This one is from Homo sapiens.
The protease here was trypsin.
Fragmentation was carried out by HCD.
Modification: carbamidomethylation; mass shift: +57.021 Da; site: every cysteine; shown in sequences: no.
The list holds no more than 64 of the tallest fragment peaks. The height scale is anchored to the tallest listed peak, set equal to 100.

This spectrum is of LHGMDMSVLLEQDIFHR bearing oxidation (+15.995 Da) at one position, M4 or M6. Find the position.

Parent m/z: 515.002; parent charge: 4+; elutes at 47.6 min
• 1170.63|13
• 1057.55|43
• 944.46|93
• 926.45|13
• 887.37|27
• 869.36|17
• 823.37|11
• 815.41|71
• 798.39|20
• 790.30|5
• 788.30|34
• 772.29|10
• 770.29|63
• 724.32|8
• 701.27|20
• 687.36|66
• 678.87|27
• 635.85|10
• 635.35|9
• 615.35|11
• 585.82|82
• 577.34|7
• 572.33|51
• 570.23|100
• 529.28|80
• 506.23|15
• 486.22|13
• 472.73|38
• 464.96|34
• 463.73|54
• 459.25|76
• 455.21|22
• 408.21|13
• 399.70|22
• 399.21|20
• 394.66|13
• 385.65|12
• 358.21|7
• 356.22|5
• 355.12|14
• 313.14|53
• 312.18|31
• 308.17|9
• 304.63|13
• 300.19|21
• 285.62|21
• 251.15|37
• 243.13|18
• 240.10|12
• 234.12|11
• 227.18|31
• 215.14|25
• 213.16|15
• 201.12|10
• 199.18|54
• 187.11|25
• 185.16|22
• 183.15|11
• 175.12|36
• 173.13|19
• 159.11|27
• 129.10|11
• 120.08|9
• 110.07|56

The modification sits at M4, so the peptide is LHGM[+15.9949]DMSVLLEQDIFHR. Fits M4, not M6: b5 2+ at 285.62, b4 at 455.21 and b5 at 570.23.

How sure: 0.99
Ion assignments: 175.12 y1 | 312.18 y2 | 459.25 y3 | 572.33 y4 | 687.36 y5 | 815.41 y6 | 408.21 y6 2+ | 944.46 y7 | 472.73 y7 2+ | 1057.55 y8 | 529.28 y8 2+ | 1170.63 y9 | 585.82 y9 2+ | 635.35 y10 2+ | 678.87 y11 2+ | 251.15 b2 | 308.17 b3 | 455.21 b4 | 570.23 b5 | 285.62 b5 2+ | 701.27 b6 | 788.30 b7 | 394.66 b7 2+ | 887.37 b8 | 798.39 y6-NH3 | 399.21 y6-H2O 2+ | 399.70 y6-NH3 2+ | 926.45 y7-H2O | 463.73 y7-H2O 2+ | 506.23 b5-CH4SO | 770.29 b7-H2O | 385.65 b7-H2O 2+ | 823.37 b8-CH4SO | 869.36 b8-H2O | 159.11 int SV-CO | 185.16 int VL-CO | 187.11 int SV | 199.18 int LL-CO | 213.16 int VL | 215.14 int LE-CO | 227.18 int LL | 243.13 int LE | 300.19 int SVL | 356.22 int LLE | 486.22 int LEQD | 110.07 immonium H | 120.08 immonium F | 635.85 y10 2+ 13C